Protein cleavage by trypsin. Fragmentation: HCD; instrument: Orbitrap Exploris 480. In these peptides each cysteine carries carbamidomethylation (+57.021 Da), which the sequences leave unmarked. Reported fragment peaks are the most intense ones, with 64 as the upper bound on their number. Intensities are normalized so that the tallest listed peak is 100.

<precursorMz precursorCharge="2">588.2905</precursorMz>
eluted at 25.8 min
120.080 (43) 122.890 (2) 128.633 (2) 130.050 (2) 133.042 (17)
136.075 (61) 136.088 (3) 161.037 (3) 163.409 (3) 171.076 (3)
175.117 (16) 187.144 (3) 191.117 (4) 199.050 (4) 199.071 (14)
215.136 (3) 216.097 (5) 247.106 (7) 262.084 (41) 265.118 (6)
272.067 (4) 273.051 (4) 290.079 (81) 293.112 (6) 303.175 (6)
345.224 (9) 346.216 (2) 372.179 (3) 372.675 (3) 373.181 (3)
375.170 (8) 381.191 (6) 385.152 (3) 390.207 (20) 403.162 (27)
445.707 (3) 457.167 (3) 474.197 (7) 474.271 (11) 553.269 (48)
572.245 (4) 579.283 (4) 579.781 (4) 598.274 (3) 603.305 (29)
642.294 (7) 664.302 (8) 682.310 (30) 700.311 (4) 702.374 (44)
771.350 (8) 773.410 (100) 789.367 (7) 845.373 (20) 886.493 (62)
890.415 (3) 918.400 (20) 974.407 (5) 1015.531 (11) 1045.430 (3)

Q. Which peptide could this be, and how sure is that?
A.
1) CEIAVEEAVR | 99%

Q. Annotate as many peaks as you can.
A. 773.410 -> y7+; 290.079 -> b2+; 886.493 -> y8+; 702.374 -> y6+; 262.084 -> a2+; 603.305 -> y5+; 403.162 -> b3+; 133.042 -> a1+; 175.117 -> y1+; 1015.531 -> y9+; 345.224 -> y3+; 375.170 -> a3+; 474.197 -> b4+; 579.781 -> prec-H2O++ 13C; 272.067 -> b2-H2O+; 579.283 -> prec-H2O++; 385.152 -> b3-H2O+

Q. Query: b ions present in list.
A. b2, b3 and b4.

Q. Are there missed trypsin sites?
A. None.

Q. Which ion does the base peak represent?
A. The ion y7+ accounts for m/z 773.410: the last 7 residues (AVEEAVR), charge 1+.

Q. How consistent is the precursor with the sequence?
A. We calculate m/z 588.2899, so the error is +1.0 ppm.